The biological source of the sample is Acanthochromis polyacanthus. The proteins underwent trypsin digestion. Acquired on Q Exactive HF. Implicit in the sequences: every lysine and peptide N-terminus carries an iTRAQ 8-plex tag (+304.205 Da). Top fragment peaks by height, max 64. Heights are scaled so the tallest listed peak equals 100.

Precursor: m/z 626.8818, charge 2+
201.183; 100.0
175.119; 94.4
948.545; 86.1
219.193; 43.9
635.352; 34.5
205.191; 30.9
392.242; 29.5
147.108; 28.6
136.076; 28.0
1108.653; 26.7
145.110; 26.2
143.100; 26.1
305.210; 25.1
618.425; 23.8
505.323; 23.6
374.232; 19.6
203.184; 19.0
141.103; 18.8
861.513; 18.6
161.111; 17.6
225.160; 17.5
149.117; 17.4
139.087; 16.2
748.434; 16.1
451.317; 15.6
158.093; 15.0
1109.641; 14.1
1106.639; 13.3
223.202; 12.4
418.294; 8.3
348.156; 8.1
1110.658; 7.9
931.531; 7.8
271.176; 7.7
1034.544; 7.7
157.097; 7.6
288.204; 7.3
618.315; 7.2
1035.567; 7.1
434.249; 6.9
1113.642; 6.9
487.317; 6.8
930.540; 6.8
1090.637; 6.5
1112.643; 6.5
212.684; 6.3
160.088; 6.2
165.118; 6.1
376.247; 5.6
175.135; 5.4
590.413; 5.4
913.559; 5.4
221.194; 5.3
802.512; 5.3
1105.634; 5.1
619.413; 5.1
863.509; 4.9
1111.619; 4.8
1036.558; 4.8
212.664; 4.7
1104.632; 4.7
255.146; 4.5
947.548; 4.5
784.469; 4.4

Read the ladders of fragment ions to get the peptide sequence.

Precursor m/z 626.8818, charge 2+, neutral mass 1251.749 Da.

y series from the C-terminal end, starting value H2O + H+ (19.018):
y1 175.119: +156.101 = R
y2 288.204: +113.085 = L/I
y(n) 635.352: +347.148 = a stretch that the mass alone does not identify
y(n) 748.434: +113.082 = L/I
y(n) 861.513: +113.079 = L/I
Step from the final y ion to the whole peptide (MH+): 391.24 = S with the terminal +304.21

Starting from a proton (1.007), the b series reads from the N-terminus:
b1 392.242: +391.235 = S with the terminal +304.21
b2 505.323: +113.081 = L/I
b3 618.425: +113.102 = L/I
b5 802.512: +184.087 = tentatively P + S, order unknown
Last b -> MH+ - H2O (whole peptide): 432.23 = a stretch that the mass alone does not identify

b 802.512 plus y 288.204 differs from the neutral mass plus two protons by 163.05 = Y

These steps get as far as SLL(184.087 Da)YLR, leaving the gaps open. Any L could be I.

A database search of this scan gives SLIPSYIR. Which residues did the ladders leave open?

PS weighs 184.085, for the gap of 184.087.
Its calculated mass is 1251.749 Da, and the precursor gives 1251.749.

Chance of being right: 99%
Peak assignments: imm Y at 136.076, y1-NH3 at 158.093, y1 at 175.119, y2-NH3 at 271.176, y2 at 288.204, cleaved tag at 305.210, internal-PSY at 348.156, b1 at 392.242, b2-H2O at 487.317, b2 at 505.323, a3 at 590.413, y5-NH3 at 618.315, b3 at 618.425, y5 at 635.352, y6 at 748.434, b5 at 802.512, y7 at 861.513, b6-H2O at 947.548